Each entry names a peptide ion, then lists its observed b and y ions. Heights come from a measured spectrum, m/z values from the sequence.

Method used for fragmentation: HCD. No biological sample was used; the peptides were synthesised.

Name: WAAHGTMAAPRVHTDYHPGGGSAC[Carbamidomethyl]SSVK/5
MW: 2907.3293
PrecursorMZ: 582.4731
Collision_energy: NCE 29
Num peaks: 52
147.113 12 y1
246.181 4 y2
258.124 4 b2
262.124 1 b5^2
290.642 4 y5^2
312.648 2 b6^2
329.161 1 b3
333.213 3 y3
378.168 1 b7^2
420.245 11 y4
449.205 1 b9^2
455.208 1 y10^2
466.220 3 b4
496.582 1 b14^3
503.735 100 y11^2
523.241 2 b5
534.925 3 b15^3
553.911 7 y16^3
572.264 9 y12^2
580.276 12 y5
624.289 3 b6
625.317 2 b12^2
634.965 3 b17^3
651.313 7 y6
653.796 18 y13^2
667.316 13 b18^3
671.318 19 y19^3
686.323 3 b19^3
693.846 2 b13^2
694.997 5 y20^3
705.331 2 b20^3
711.309 4 y14^2
718.676 16 y21^3
724.338 3 b21^3
738.345 6 y7
753.348 10 b22^3
761.833 5 y15^2
762.357 10 y22^3
777.028 2 b23^3
795.367 3 y8
796.039 2 y23^3
801.883 4 b15^2
815.046 6 y24^3
830.363 9 y16^2
830.371 9 b24^3
852.388 8 y9
879.897 2 y17^2
883.415 5 b16^2
884.412 2 y26^3
909.409 12 y10
1006.462 22 y11
1006.474 22 y19^2

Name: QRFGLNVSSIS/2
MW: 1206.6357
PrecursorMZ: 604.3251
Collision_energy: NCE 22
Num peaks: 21
106.050 5 y1
219.134 35 y2
285.167 8 b2
306.166 12 y3
358.696 5 b6^2
393.198 20 y4
408.230 34 b7^2
432.235 3 b3
451.746 23 b8^2
489.257 1 b4
492.266 4 y5
495.262 48 b9^2
551.804 36 b10^2
602.341 11 b5
606.309 2 y6
716.384 16 b6
815.452 46 b7
902.484 38 b8
923.483 4 y9
989.516 100 b9
1102.600 4 b10

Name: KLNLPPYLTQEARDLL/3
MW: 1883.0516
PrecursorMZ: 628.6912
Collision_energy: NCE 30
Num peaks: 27
132.102 31 y1
245.186 8 y2
283.687 18 b5^2
332.213 14 b6^2
356.229 4 b3
422.730 8 y7^2
469.313 56 b4
473.254 15 y8^2
516.314 12 y4
520.811 21 b9^2
566.366 30 b5
587.351 58 y5
649.361 3 b11^2
659.854 3 y11^2
663.419 3 b6
708.380 33 y12^2
716.394 72 y6
762.930 7 b13^2
820.444 66 b14^2
826.482 100 b7
844.452 63 y7
876.986 37 b15^2
939.566 41 b8
945.500 68 y8
1040.614 9 b9
1058.584 11 y9
1221.647 3 y10

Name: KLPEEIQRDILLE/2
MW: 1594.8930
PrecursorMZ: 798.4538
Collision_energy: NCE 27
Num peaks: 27
148.060 8 y1
242.186 29 b2
261.145 33 y2
339.239 1 b3
374.229 6 y3
468.282 2 b4
487.313 2 y4
555.301 12 b9^2
597.324 4 b5
611.843 29 b10^2
668.385 72 b11^2
677.864 100 y11^2
710.408 2 b6
724.927 73 b12^2
734.406 16 y12^2
758.441 7 y6
838.467 3 b7
886.499 9 y7
994.568 1 b8
999.583 10 y8
1109.595 3 b9
1128.626 11 y9
1222.679 6 b10
1257.668 5 y10
1335.763 3 b11
1354.721 57 y11
1467.805 3 y12

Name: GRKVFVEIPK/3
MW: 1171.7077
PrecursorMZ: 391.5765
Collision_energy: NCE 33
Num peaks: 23
147.113 15 y1
171.616 1 b3^2
214.130 6 b2
221.150 5 b4^2
244.166 100 y2
293.184 1 y5^2
294.684 4 b5^2
342.225 20 b3
344.219 5 b6^2
357.250 9 y3
366.718 1 y6^2
408.740 9 b7^2
441.293 15 b4
465.282 4 b8^2
486.292 10 y4
513.808 1 b9^2
585.361 7 y5
588.362 13 b5
687.430 4 b6
732.429 2 y6
816.473 21 b7
831.497 1 y7
929.557 2 b8

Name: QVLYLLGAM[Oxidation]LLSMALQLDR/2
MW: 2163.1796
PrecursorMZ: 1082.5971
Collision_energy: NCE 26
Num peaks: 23
175.119 20 y1
228.134 23 b2
290.146 25 y2
341.218 32 b3
403.230 38 y3
504.282 33 b4
531.289 39 y4
617.366 40 b5
644.373 28 y5
715.410 37 y6
730.450 32 b6
787.471 9 b7
846.450 7 y7
858.508 23 b8
933.482 47 y8
1018.568 18 y18^2
1046.566 24 y9
1159.650 14 y10
1231.712 6 b11
1306.686 33 y11
1377.723 23 y12
1434.744 100 y13
1547.828 31 y14